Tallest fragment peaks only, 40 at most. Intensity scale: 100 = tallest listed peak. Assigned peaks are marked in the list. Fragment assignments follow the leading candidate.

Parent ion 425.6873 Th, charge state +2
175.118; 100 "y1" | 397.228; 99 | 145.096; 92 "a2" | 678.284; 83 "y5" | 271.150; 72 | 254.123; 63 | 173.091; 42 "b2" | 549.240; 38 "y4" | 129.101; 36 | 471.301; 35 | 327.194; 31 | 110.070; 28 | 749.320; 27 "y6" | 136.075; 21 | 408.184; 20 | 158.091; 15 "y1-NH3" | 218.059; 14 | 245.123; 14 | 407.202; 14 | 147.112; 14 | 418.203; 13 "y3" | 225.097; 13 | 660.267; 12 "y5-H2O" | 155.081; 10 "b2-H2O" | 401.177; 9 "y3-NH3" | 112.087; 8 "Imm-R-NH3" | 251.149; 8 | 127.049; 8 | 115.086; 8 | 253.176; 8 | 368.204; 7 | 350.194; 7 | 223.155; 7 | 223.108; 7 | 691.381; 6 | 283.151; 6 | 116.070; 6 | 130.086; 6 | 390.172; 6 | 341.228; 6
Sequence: TAEMNER
ID confidence: 99%
Modified residues: none; Chemical formula: C32H55N11O14S; Calculated monoisotopic mass: 849.3651 Da; Error: -5.9 ppm; Explained intensity: 44%; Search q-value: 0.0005; Source protein: SWI/SNF-related matrix-associated actin-dependent regulator of chromatin subfamily A member 1 (SMARCA1, P28370); Residues: 688-694

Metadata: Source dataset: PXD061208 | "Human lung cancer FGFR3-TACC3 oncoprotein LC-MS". The specimen is from Homo sapiens. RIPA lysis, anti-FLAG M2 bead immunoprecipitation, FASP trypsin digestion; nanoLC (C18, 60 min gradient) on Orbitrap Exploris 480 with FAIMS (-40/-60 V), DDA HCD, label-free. The sample: strain: A549; material: cell lysate immunoprecipitate; extract: anti-FLAG immunoprecipitation. Enzyme: trypsin. Instrument: Orbitrap Exploris 480; fragmentation: HCD.